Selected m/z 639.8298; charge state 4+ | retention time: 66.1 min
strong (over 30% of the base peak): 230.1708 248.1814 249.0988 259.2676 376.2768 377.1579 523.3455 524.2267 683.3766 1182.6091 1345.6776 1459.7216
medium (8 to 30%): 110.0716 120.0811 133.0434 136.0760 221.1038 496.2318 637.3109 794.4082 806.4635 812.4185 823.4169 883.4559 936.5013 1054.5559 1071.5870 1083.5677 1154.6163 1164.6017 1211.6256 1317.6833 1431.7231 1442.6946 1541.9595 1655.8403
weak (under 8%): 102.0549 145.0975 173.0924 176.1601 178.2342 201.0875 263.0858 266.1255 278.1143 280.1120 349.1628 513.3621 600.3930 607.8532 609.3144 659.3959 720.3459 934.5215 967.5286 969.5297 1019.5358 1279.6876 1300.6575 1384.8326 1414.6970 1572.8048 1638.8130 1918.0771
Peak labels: y1 +K[+229.1629] at 376.2768; y2 +F at 523.3455; y3 +C[+57.0215] at 683.3766; y4 +E at 812.4185; y5 +A at 883.4559; y8 +NIT at 1211.6256; b7 at 1071.5870; b8 +Q[-17.0265] at 1182.6091; b9 +Y at 1345.6776; b10 +N at 1459.7216; b11 +I at 1572.8048; y4-18 at 794.4082; b6-17 at 967.5286; b7-17 at 1054.5559; b8-18 at 1164.6017; b10-17 at 1442.6946; b12-18 at 1655.8403; a8 at 1154.6163; a9 at 1317.6833; a10 at 1431.7231; internal TA-28 at 145.0975; internal TA at 173.0924; internal AE at 201.0875; internal HQ at 266.1255; internal YN at 278.1143; immonium E at 102.0549; immonium H at 110.0716; immonium F at 120.0811; immonium C(cam) at 133.0434; immonium Y at 136.0760; intact tag at 230.1708
Candidates:
* [+229.1629]-QHQFITSQ[-17.0265]YNITAEC[+57.0215]FK[+229.1629] (confidence 0.35)
* [+229.1629]-Q[-17.0265]HQFITSQYNITAEC[+57.0215]FK[+229.1629] (confidence 0.20)
* [+229.1629]-QHQ[-17.0265]FITSQYNITAEC[+57.0215]FK[+229.1629] (confidence 0.20)
* none of these (confidence 0.25)
Localization is not certain.
Observed mass: 2555.290 Da

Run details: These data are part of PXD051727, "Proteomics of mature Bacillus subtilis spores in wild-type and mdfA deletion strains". The sample under study is from Bacillus subtilis PY79. Sample details: strain: PY79; material: mature spores; extract: high pH reversed-phase peptide fraction; fraction: 6. Protease: trypsin. Measurements were performed with Orbitrap Fusion as the instrument.